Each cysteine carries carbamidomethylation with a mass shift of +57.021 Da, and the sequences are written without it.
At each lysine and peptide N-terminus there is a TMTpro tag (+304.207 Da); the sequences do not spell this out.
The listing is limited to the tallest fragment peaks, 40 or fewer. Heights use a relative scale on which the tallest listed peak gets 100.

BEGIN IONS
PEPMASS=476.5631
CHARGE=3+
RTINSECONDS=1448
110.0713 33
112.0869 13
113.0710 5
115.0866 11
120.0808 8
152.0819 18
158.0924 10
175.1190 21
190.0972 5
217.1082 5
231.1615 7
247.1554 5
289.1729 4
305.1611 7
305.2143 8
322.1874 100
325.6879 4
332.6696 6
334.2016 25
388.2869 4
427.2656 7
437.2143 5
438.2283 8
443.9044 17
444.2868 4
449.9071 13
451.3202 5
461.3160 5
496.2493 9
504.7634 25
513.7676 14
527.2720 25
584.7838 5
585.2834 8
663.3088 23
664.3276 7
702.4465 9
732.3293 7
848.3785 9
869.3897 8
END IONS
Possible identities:
1. RHS(+79.97)PEDFR	very high, 99%
Modifications: phosphorylation on S3 | Theoretical neutral mass: 1426.6679 Da | Error: -0.3 ppm | Matched intensity: 63% | Bonds covered: 5 of 7 | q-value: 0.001 | From protein: RNA-binding protein 12B (RBM12B, Q8IXT5) | Taxon: Homo sapiens | Observed mass: 1426.667 Da | Termini: one end was not made by the enzyme | Stretches of unproven order: H2-S3, P4-E5
Peak identities:
  322.1874 y2
  110.0713 immonium H
  334.2016 b3-H3PO4²⁺
  504.7634 b6-H3PO4²⁺
  663.3088 y5
  175.1190 y1
  443.9044 precursor-H3PO4³⁺
  112.0869 immonium R-NH3
  158.0924 y1-NH3
  305.2143 whole tag
  869.3897 y7-H3PO4
  120.0808 immonium F
  305.1611 y2-NH3
  231.1615 b1²⁺
  732.3293 y6-H3PO4
  437.2143 y3
  461.3160 b1

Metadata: organism=Homo sapiens. Sample details: strain: HEC-50B; material: cells; time: 12 days culture; extract: phosphopeptides (Fe-NTA enrichment); mixed conditions: wild type and MAPK14 knockout, 2D monolayer and 3D spheroid; fraction: 4. The protein sample was treated with trypsin for digestion. Spectra were acquired by HCD fragmentation; the instrument was Orbitrap Exploris 480.